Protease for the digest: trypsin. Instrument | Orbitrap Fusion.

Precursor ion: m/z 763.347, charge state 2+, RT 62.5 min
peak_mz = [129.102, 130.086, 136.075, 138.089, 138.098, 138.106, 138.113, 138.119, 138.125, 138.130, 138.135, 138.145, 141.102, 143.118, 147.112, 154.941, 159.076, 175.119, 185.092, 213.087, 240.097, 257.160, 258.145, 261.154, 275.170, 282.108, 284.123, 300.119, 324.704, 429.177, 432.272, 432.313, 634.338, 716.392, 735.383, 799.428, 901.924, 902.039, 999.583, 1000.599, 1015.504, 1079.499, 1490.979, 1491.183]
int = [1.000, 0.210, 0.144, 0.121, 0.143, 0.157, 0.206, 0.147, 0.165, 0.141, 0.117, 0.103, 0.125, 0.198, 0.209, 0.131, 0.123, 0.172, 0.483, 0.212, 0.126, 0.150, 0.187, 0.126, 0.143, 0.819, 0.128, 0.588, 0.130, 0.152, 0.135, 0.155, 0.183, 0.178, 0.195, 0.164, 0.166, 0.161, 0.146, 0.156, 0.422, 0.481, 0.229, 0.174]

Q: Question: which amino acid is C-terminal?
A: The residue is lysine (K).

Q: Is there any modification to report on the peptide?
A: Yes, it bears oxidation on M7.

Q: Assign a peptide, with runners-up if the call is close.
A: DPSFSEM(ox)AEQLQK
Posterior probability: 0.99

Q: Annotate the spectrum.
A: 129.10 = y1-H2O, 130.09 = y1-NH3, 147.11 = y1, 185.09 = a2, 213.09 = b2, 257.16 = y2-H2O, 258.15 = y2-NH3, 275.17 = y2, 282.11 = b3-H2O, 300.12 = b3, 429.18 = b4-H2O, 716.39 = y6, 799.43 = y7-CH4SO, 1015.50 = y9-CH4SO, 1079.50 = y9

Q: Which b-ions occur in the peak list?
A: b2 and b3.

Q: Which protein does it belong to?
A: STI1/HOP DP domain-containing protein (CFC21_054054, A0A9R1GCR5), residues 133 to 145; number of other genes with the same peptide: 2.

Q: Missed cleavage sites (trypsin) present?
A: No missed cleavages.

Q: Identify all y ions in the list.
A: y1, y2, y6 and y9.